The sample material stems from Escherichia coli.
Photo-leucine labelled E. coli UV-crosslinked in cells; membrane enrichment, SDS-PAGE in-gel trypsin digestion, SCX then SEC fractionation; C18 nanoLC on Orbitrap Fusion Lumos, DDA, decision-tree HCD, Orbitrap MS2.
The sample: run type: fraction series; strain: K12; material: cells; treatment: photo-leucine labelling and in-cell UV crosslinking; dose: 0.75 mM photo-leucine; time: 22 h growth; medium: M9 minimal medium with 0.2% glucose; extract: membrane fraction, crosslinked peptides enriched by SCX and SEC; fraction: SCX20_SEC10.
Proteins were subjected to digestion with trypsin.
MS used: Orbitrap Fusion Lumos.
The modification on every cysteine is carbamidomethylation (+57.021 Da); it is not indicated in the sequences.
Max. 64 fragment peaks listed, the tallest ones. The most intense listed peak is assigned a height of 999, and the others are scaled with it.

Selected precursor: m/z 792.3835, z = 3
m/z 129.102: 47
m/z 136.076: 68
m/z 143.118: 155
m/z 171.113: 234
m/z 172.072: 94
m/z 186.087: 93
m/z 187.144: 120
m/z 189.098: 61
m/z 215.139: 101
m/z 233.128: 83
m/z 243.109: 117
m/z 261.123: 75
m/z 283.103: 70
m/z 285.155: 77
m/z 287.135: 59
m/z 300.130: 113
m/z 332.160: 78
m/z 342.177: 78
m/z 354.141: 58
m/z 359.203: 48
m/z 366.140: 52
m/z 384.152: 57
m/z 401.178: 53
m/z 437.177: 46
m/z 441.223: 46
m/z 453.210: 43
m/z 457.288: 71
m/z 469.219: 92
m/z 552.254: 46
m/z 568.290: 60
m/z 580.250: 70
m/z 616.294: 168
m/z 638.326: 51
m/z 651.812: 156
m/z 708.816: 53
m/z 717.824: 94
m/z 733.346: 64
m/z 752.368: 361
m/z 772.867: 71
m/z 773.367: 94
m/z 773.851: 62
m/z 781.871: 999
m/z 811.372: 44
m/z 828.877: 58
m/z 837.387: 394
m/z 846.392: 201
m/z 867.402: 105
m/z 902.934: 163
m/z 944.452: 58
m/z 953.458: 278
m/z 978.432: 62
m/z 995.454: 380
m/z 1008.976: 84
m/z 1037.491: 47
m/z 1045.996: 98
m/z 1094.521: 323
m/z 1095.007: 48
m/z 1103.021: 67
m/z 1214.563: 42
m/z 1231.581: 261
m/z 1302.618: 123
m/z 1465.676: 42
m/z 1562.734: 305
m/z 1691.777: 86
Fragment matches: 638.326 = y(5), 752.368 = y(6) +N, 867.402 = y(7) +D, 995.454 = y(8) +Q, 1094.521 = y(9) +V, 1231.581 = y(10) +H, 616.294 = y(10)^2, 1302.618 = y(11) +A, 651.812 = y(11)^2, 1465.676 = y(12) +Y, 733.346 = y(12)^2, 1562.734 = y(13) +P, 781.871 = y(13)^2, 1691.777 = y(14) +E, 846.392 = y(14)^2, 902.934 = y(15)^2 +I, 953.458 = y(16)^2 +T, 1045.996 = y(18)^2 +GQ, 1103.021 = y(19)^2 +N, 171.113 = b(2) +VA, 285.155 = b(3) +N, 342.177 = b(4) +G, 129.102 = y(1)-18, 978.432 = y(8)-17, 1214.563 = y(10)-17, 772.867 = y(13)-18^2, 837.387 = y(14)-18^2, 944.452 = y(16)-18^2, 1008.976 = y(17)-17^2, 1037.491 = y(18)-17^2, 453.210 = b(5)-17, 143.118 = a(2), 172.072 = NG internal, 186.087 = AN internal, 187.144 = TI-28 internal, 215.139 = TI internal, 233.128 = PY-28 internal, 243.109 = ANG internal, 261.123 = PY internal, 287.135 = GQT internal, 300.130 = NGQ internal, 332.160 = PYA internal, 401.178 = NGQT internal, 469.219 = PYAH internal, 568.290 = PYAHV internal, 136.076 = imm(Y), 773.367 = y(13)-18^2 iso1
Shortlist:
1. VANGQTIEPYAHVQDNGYRDK	99%
Theoretical neutral mass: 2374.1302 Da
Precursor mass error: -0.6 ppm
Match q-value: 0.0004
Protein: Bacteriophage adsorption protein A (nfrA, P31600)
Position in protein: 909-929
Organism: Escherichia coli
Residues whose order the peaks leave open: V1-A2, G17-K21